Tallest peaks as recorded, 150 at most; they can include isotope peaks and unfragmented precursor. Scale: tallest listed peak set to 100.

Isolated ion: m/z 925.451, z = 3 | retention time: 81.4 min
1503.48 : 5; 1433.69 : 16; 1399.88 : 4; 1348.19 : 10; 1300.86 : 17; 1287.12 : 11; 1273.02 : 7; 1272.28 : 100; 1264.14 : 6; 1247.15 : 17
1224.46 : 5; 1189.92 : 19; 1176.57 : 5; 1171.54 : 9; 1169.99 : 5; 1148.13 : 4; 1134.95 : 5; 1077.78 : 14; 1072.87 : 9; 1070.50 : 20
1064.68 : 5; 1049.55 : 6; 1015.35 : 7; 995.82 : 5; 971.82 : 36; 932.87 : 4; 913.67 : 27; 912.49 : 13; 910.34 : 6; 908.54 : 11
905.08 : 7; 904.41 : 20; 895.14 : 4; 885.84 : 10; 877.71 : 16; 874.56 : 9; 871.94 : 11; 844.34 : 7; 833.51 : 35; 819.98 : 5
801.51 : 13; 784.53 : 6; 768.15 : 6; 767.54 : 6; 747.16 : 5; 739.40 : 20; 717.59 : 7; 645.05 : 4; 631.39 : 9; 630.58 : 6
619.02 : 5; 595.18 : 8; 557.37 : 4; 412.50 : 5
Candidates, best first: {"LVTDQNISENWVIDSGAVSDWNVGR": "90%"}
Modifications: none
Molecular formula: C120H184N34O42
Bonds covered: 7 of 24
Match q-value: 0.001
Source protein: Isoform 2 of Low molecular weight phosphotyrosine protein phosphatase (ACP1, P24666-2)
Species: Homo sapiens
Precursor neutral mass: 2773.331 Da
Residues the ladder does not order: L1-Q5, N6-I7, S8-V12, I13-V18, W21-V23, G24-R25
Assigned peaks:
* 631.39 = y_5
* 833.51 = y_7
* 557.37 = b_5
* 784.53 = b_7
* 1399.88 = b_12
* 971.82 = b_18++
* 1015.35 = b_19++
* 1072.87 = b_20++
* 1272.28 = b_23++
* 767.54 = b_7-NH3
* 877.71 = b_16-H2O++
* 1300.86 = b_11 or b_24++

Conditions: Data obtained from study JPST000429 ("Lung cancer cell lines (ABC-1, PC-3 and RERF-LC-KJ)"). This sample is of Homo sapiens origin. Conditions of this sample: strain: PC-3; material: cells; health: lung adenocarcinoma. The proteins underwent trypsin digestion. The peptide ions were fragmented by CID; the mass spectrometer was LTQ Orbitrap. Fragment tolerance: 0.5 m/z.